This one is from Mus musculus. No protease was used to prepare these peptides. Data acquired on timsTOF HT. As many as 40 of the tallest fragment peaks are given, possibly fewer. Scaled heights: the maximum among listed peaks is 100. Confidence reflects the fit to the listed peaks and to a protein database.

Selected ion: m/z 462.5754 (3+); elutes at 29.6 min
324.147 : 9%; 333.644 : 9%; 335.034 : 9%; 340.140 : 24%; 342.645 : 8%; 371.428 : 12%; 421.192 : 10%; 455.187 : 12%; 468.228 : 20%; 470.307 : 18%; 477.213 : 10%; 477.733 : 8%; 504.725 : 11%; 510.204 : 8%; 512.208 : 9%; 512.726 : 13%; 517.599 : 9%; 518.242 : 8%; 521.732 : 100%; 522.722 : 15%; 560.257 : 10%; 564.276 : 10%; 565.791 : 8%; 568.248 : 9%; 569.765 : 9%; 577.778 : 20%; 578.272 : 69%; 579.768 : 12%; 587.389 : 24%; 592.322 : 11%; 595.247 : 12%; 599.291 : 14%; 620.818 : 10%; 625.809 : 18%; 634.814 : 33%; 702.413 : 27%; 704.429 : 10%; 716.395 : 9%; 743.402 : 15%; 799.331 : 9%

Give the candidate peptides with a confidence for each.
1. AMHWGTDSRLLV (confidence 99%)

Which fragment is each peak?
324.147: internal HW, 333.644: b6-H2O++, 340.140: b3, 342.645: b6++, 455.187: internal MHW, 470.307: internal SRLL, 512.208: internal MHWG, 512.726: b9-H2O++, 521.732: b9++, 569.765: b10-NH3++, 578.272: b10++, 587.389: y5, 592.322: y10++, 625.809: b11-H2O++, 634.814: b11++, 702.413: y6, 799.331: b7

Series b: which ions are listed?
b3, b6, b7, b9, b10 and b11.

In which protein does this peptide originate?
Guanine nucleotide-binding protein G(I)/G(S)/G(T) subunit beta-2 (Gnb2, P62880), residues 60 to 71 (not unique: other genes encoding it, 1).